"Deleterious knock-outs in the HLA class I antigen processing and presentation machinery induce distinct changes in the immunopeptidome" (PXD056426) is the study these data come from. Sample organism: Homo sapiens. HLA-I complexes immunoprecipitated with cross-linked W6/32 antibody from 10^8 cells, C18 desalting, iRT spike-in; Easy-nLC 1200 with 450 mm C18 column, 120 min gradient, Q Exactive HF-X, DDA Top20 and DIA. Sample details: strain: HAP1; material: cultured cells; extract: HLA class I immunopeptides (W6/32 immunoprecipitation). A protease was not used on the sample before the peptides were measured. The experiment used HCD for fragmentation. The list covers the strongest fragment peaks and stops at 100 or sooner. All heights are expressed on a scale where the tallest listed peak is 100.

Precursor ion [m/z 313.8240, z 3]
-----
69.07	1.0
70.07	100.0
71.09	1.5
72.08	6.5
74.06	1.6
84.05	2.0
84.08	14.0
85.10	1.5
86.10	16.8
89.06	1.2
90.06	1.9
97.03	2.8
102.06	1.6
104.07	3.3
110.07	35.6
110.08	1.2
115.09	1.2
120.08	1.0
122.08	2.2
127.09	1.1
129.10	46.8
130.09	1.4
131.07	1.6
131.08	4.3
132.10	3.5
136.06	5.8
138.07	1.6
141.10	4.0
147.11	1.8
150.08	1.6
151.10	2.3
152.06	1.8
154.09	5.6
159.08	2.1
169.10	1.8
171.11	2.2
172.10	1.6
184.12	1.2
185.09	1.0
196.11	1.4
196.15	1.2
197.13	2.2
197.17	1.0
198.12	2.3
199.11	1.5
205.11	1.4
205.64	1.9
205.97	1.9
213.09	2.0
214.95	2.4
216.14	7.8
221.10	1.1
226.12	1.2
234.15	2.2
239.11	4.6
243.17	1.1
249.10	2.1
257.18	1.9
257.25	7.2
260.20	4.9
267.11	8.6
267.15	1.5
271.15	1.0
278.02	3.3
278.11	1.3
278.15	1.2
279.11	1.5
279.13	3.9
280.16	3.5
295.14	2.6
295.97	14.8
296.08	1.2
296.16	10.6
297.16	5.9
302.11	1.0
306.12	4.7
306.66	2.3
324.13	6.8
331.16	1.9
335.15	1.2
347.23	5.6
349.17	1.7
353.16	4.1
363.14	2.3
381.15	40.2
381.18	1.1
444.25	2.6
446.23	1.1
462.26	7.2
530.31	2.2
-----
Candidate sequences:
#1 HEGGPDSKL [secure, 99%]
PTMs: none
Mass error: +4.7 ppm
Share of listed intensity explained: 59%
Bonds covered: 7 of 8
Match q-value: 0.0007
Source protein: GON-4-like protein (GON4L, Q3T8J9)
Position in protein: 1855-1863
Species: Homo sapiens
Neutral mass: 938.450 Da
Order taken from the database: H1-E2
Annotated peaks: {"70.07": "imm P", "381.15": "b4", "110.07": "imm H", "86.10": "imm L/I", "84.08": "imm K-NH3", "267.11": "b2", "216.14": "int(SK)", "462.26": "y4", "324.13": "b3", "347.23": "y3", "260.20": "y2", "306.12": "b3-H2O", "239.11": "a2", "353.16": "a4", "280.16": "y5++", "132.10": "y1", "444.25": "y4-H2O", "363.14": "b4-H2O", "198.12": "int(SK-H2O)", "249.10": "b2-H2O", "213.09": "int(PD)", "84.05": "imm E-H2O", "331.16": "int(DSK)", "102.06": "imm E", "243.17": "y2-NH3", "271.15": "y5-H2O++", "185.09": "int(PD-CO)"}